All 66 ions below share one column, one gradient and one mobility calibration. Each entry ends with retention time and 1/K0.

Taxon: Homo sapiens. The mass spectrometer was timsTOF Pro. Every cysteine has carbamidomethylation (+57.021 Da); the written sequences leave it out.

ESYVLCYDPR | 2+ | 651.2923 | 49.8 min | 0.971
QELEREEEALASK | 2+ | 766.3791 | 34.7 min | 1.006
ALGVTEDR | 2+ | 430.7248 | 23.0 min | 0.788
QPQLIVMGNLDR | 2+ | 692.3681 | 61.9 min | 0.990
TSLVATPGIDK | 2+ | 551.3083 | 42.2 min | 0.899
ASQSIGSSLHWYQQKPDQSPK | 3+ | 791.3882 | 41.3 min | 1.003
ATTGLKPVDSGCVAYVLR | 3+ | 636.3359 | 56.1 min | 0.945
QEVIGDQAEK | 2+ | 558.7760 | 41.1 min | 0.893
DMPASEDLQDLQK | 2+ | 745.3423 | 51.6 min | 1.007
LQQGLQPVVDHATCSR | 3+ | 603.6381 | 37.2 min | 0.852
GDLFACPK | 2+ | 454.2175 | 37.6 min | 0.798
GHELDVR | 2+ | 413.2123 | 12.4 min | 0.777
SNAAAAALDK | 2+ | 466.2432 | 20.7 min | 0.806
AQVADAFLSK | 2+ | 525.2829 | 44.5 min | 0.867
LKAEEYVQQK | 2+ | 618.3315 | 24.3 min | 0.932
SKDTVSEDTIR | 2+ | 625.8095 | 20.3 min | 0.923
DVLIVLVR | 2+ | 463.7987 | 71.5 min | 0.822
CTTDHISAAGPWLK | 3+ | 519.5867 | 46.6 min | 0.876
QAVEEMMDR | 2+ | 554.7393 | 34.0 min | 0.877
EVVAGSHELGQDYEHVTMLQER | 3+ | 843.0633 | 52.7 min | 0.992
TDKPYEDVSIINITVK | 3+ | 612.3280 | 65.9 min | 0.876
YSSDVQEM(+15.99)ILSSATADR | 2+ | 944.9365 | 56.3 min | 1.136
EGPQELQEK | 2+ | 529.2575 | 21.3 min | 0.845
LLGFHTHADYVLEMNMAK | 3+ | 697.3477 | 65.6 min | 0.930
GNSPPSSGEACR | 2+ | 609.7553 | 12.9 min | 0.895
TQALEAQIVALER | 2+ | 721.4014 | 64.1 min | 0.995
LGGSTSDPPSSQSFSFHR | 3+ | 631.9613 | 41.4 min | 0.874
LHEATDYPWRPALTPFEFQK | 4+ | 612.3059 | 72.3 min | 0.909
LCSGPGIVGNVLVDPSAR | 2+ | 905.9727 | 68.3 min | 1.137
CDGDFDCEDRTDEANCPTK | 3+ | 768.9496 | 29.6 min | 0.885
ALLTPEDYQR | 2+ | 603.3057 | 43.8 min | 0.922
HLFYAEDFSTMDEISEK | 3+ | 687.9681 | 69.0 min | 0.967
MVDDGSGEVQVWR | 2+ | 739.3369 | 50.2 min | 0.980
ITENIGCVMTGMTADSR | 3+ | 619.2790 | 61.6 min | 0.910
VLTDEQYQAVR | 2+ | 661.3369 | 36.6 min | 0.957
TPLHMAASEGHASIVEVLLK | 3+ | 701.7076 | 66.5 min | 0.919
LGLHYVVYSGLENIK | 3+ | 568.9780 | 66.1 min | 0.872
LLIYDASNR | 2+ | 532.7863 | 44.3 min | 0.891
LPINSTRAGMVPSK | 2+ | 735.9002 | 45.3 min | 1.012
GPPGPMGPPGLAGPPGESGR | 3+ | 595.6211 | 29.7 min | 0.856
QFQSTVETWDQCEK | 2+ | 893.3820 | 47.4 min | 1.095
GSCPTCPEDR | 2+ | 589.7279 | 15.7 min | 0.902
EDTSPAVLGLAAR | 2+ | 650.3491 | 54.3 min | 0.959
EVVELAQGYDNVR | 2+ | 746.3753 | 50.6 min | 1.014
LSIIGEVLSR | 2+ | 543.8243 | 72.4 min | 0.894
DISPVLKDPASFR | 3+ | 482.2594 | 56.2 min | 0.805
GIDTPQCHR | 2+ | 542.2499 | 14.9 min | 0.855
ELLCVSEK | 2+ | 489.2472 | 36.7 min | 0.832
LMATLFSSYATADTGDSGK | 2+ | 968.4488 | 71.0 min | 1.161
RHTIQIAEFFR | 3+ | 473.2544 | 41.4 min | 0.841
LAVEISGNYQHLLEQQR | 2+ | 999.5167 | 62.7 min | 1.238
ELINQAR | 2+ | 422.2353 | 21.6 min | 0.796
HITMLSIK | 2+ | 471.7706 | 38.3 min | 0.861
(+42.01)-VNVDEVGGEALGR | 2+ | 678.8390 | 55.9 min | 0.951
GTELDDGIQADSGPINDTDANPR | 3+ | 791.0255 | 52.7 min | 0.922
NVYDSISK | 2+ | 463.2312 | 29.9 min | 0.810
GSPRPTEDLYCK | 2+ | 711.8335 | 27.0 min | 0.975
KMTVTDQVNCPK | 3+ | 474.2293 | 25.4 min | 0.780
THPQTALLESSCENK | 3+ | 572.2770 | 28.4 min | 0.865
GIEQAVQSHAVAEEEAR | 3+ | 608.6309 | 40.2 min | 0.842
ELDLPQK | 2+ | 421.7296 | 29.8 min | 0.783
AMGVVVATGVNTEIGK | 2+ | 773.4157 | 56.4 min | 1.107
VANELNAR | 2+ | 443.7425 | 18.2 min | 0.785
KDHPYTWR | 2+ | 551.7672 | 14.9 min | 0.883
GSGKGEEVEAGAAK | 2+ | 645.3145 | 3.8 min | 0.947
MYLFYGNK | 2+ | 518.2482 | 52.6 min | 0.855